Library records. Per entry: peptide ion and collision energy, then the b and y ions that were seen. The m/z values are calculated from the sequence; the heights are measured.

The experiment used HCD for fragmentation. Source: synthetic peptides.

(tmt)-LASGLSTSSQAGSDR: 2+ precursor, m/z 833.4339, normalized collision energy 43
175.1190 100 y1
290.1459 8 y2
343.2543 78 b1
377.1779 5 y3
404.1832 2 y8(2+)
414.2914 38 b2
434.1994 12 y4
501.3234 18 b3
505.2365 13 y5
558.3448 37 b4
633.2951 4 y6
671.4290 21 b5
720.3271 5 y7
758.4610 12 b6
807.3591 5 y8
859.5087 4 b7
908.4068 3 y9
946.5406 3 b8
995.4388 6 y10
1033.5728 1 b9
1108.5229 2 y11
1165.5443 4 y12
1252.5764 6 y13
1323.6135 6 y14
1491.7488 1 b14

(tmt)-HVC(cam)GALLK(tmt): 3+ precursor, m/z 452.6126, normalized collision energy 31
233.6524 4 b2(2+)
245.1835 2 y2(2+)
313.6677 20 b3(2+)
342.1785 92 b4(2+)
367.2291 36 b1
376.2757 87 y1
377.6970 43 b5(2+)
434.2390 2 b6(2+)
466.2975 22 b2
489.3598 100 y2
602.4438 40 y3
626.3282 4 b3
673.4810 6 y4
683.3497 13 b4
730.5024 12 y5
754.3868 43 b5
867.4708 10 b6

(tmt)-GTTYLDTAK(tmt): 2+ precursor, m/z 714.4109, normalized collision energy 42
287.1917 51 b1
376.2757 99 y1
388.2393 57 b2
447.3128 49 y2
489.2870 77 b3
548.3605 100 y3
652.3503 63 b4
663.3875 37 y4
765.4344 23 b5
776.4716 19 y5
880.4614 81 b6
939.5349 11 y6
981.5090 14 b7
1040.5825 5 y7
1052.5461 9 b8
1141.6302 3 y8

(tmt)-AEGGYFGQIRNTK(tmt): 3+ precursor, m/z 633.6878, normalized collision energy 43
301.2073 43 b1
374.2374 4 y4(2+)
376.2757 55 y1
430.2499 34 b2
430.7794 5 y5(2+)
477.3234 32 y2
487.2714 12 b3
523.3194 5 y7(2+)
544.2928 78 b4
591.3663 51 y3
596.8536 5 y8(2+)
654.8485 7 b10(2+)
706.8960 4 y10(2+)
707.3562 100 b5
711.8700 4 b11(2+)
735.4067 18 y11(2+)
747.4675 4 y4
799.9280 11 y12(2+)
854.4246 24 b6
911.4460 24 b7
1039.5046 15 b8
1045.6316 3 y7
1152.5887 3 b9
1192.7000 3 y8

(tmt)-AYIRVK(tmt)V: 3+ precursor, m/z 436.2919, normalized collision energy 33
118.0863 8 y1
301.2073 21 b1
365.7605 4 y4(2+)
367.2315 50 b4(2+)
416.7657 4 b5(2+)
422.3025 8 y5(2+)
464.2707 100 b2
475.3441 87 y2
503.8342 20 y6(2+)
574.4125 50 y3
832.5242 2 b5

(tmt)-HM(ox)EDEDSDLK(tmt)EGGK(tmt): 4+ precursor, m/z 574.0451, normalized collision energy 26
217.1522 5 y2(2+)
257.6359 18 b2(2+)
310.1843 4 y4(2+)
322.1572 31 b3(2+)
367.2291 27 b1
376.2757 8 y1
379.6707 72 b4(2+)
433.2972 22 y2
444.1920 66 b5(2+)
488.8132 100 y5(2+)
490.3187 60 y3
501.7054 82 b6(2+)
514.2645 6 b2
545.2214 27 b7(2+)
545.3552 62 y6(2+)
558.9397 73 b10(3+)
601.9539 31 b11(3+)
602.7349 88 b8(2+)
602.8687 60 y7(2+)
619.3613 51 y4
620.9611 9 b12(3+)
642.9838 9 y13(3+)
643.3071 11 b3
646.3847 99 y8(2+)
659.2770 17 b9(2+)
703.8982 86 y9(2+)
758.3340 8 b4
768.4195 41 y10(2+)
825.9330 34 y11(2+)
837.9059 8 b10(2+)
887.3766 4 b5
890.4543 10 y12(2+)
1002.4036 6 b6
1204.4625 5 b8

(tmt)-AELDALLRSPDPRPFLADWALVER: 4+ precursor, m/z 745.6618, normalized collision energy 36
175.1190 4 y1
430.2499 1 b2
556.3373 3 b8(2+)
599.8533 1 b9(2+)
658.3609 8 b4
705.8931 100 b11(2+)
729.3980 2 b5
736.4056 1 b18(3+)
754.4196 2 b12(2+)
773.4304 7 y6
785.4304 91 y13(2+)
798.4320 2 b19(3+)
842.4821 3 b6
959.4945 1 y8
1316.6997 8 y11

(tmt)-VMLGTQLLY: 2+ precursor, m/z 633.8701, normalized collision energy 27
182.0812 4 y1
295.1652 15 y2
329.2386 1 b1
408.2493 1 y3
460.2791 2 b2
573.3632 7 b3
630.3846 11 b4
731.4323 9 b5
859.4909 100 b6
972.5750 74 b7
1085.6591 5 b8

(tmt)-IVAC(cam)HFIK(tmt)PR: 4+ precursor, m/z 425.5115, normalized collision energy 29
175.1190 2 y1
272.1717 3 y2
315.2184 3 y3(2+)
342.8852 22 y6(3+)
343.2543 9 b1
371.7605 35 y4(2+)
396.2287 5 y7(3+)
405.7283 14 b5(2+)
419.9078 2 y8(3+)
442.3227 23 b2
445.2947 100 y5(2+)
452.9306 2 y9(3+)
476.6248 7 b8(3+)
479.2625 5 b6(2+)
508.9757 1 b9(3+)
513.3598 32 b3
513.8242 50 y6(2+)
593.8395 11 y7(2+)
629.3580 5 y8(2+)
673.3904 23 b4
678.8922 4 y9(2+)
742.5137 1 y4

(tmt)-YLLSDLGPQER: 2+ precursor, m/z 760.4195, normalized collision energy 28
175.1190 19 y1
304.1616 4 y2
393.2336 25 b1
506.3176 21 b2
529.2729 4 y4
586.2944 7 y5
619.4017 16 b3
699.3784 98 y6
706.4337 6 b4
814.4053 4 y7
821.4606 100 b5
901.4374 16 y8
934.5447 16 b6
991.5662 16 b7
1014.5214 15 y9
1127.6055 16 y10
1216.6775 5 b9
1345.7201 7 b10

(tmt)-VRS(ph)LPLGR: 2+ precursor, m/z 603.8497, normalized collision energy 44
175.1190 47 y1
232.1404 9 y2
278.1843 2 y5(2+)
329.2386 19 b1
345.2245 2 y3
442.2773 20 y4
485.3397 10 b2
555.3613 100 y5

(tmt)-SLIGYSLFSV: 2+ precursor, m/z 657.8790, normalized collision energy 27
118.0863 6 y1
205.1183 53 y2
352.1867 22 y3
430.2863 5 b2
543.3704 18 b3
600.3918 10 b4
763.4551 24 b5
850.4872 55 b6
963.5712 100 b7
1110.6396 32 b8